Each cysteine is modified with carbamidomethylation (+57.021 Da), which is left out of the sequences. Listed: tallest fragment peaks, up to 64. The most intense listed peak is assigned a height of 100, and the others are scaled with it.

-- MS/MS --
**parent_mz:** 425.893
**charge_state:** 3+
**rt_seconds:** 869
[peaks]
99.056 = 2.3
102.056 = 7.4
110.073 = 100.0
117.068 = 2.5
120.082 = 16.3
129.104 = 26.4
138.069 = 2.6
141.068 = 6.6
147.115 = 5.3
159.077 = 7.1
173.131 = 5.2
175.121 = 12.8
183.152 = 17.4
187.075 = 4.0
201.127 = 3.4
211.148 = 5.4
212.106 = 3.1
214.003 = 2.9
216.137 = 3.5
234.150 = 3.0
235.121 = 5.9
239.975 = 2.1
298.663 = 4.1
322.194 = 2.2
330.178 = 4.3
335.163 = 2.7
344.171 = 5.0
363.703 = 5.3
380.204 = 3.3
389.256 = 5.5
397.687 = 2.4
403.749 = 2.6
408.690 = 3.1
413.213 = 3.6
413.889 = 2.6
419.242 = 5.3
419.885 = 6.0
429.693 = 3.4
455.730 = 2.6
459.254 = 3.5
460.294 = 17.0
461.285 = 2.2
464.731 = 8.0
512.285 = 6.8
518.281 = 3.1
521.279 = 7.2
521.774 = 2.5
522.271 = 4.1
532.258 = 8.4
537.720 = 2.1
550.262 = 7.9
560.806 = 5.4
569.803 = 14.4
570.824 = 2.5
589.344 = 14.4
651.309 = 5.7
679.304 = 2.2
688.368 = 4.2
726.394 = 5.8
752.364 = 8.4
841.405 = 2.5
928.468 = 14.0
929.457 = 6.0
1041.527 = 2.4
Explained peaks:
imm(H): 110.073
internal PI-28: 183.152
y4: 460.294
y5: 589.344
y10^2: 569.803
y8: 928.468
y1: 175.121
b5-18: 532.258
y8^2: 464.731
b5: 550.262
imm(E): 102.056
y9^2: 521.279
precursor-18^3: 419.885
b2: 235.121
y6: 726.394
y3: 389.256
internal PI: 211.148
y10-18^2: 560.806
y6^2: 363.703
internal IS-28: 173.131
b6^2: 344.171
a5: 522.271
internal IS: 201.127
y10^3: 380.204
b7^2: 408.690
b6-18^2: 335.163
y8-18^2: 455.730
y7: 841.405
y9: 1041.527
Best candidate: HPISDHEATLR [tentative]; or HPLSDHEATLR [tentative]
Observed mass: 1274.657 Da

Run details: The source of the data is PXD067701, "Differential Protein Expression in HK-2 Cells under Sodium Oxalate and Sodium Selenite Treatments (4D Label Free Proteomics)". The sample was taken from Homo sapiens. Experimental condition: strain: HK-2; material: cells; treatment: sodium oxalate. Enzymatic digestion was performed using trypsin. The peptide ions were fragmented by HCD; the mass spectrometer was Q Exactive.